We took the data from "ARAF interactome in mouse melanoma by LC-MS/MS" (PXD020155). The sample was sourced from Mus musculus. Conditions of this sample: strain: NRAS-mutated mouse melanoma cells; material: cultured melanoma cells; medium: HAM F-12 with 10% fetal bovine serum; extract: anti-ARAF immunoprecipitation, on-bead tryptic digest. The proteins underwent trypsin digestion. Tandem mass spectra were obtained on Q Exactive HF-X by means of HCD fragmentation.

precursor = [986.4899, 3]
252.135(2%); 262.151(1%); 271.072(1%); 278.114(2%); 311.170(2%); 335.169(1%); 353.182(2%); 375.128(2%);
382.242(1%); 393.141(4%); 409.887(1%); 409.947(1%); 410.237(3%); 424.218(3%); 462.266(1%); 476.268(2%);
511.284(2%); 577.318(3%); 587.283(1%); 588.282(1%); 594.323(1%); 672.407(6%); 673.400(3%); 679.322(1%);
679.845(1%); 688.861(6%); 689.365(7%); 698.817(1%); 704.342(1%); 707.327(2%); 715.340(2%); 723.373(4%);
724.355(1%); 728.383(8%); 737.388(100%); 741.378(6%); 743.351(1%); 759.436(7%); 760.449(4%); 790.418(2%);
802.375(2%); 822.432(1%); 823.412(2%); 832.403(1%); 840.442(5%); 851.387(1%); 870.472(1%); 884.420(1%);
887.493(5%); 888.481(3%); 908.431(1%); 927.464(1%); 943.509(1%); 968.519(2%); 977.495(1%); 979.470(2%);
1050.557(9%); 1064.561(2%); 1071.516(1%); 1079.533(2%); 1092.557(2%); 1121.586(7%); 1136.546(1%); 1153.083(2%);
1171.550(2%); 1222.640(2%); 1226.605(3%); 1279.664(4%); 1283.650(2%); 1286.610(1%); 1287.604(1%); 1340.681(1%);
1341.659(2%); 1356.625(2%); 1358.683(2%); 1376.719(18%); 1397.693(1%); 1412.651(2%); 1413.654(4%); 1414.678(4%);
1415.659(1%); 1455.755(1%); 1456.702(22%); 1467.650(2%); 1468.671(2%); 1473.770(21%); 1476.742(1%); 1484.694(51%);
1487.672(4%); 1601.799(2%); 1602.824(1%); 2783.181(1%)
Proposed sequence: SW[+3.9949]DIFFRNTNAGAPPGTAYQSPLSLSR
Posterior probability: 0.90
Runners-up: nothing close
Modifications: oxidation to kynurenine on W2
Elemental formula: C132H197N37O41
Calculated mass: 2956.4468 Da
Protein match: 2-oxoglutarate dehydrogenase complex component E1 (Ogdh, Q60597)
Location: 75-101
Measured neutral mass: 2956.448 Da
Order not shown by the fragments: S1-W2, I4-F5, F6-T9, N10-A11, P22-L23, S24-L25, S26-R27
Assigned peaks:
737.388 → y14^2+
1484.694 → b13
1456.702 → a13
1473.770 → y14
1376.719 → y13
1050.557 → y9
728.383 → y14-H2O^2+
759.436 → y7
1121.586 → y10
689.365 → y13^2+ isotope
688.861 → y13^2+
672.407 → y6
887.493 → y8
1413.654 → b12
1279.664 → y12
393.141 → b3
424.218 → int. PPGTA
1467.650 → b13-NH3
375.128 → b3-H2O
1171.550 → b9
353.182 → int. PPGT
1356.625 → b11
1222.640 → y11
1153.083 → y22^2+
252.135 → int. PPG
707.327 → b12^2+
278.114 → b2
1455.755 → y14-H2O
587.283 → int. PPGTAY
262.151 → y2
1340.681 → y25^2+
462.266 → y4
698.817 → b12-NH3^2+
870.472 → y8-NH3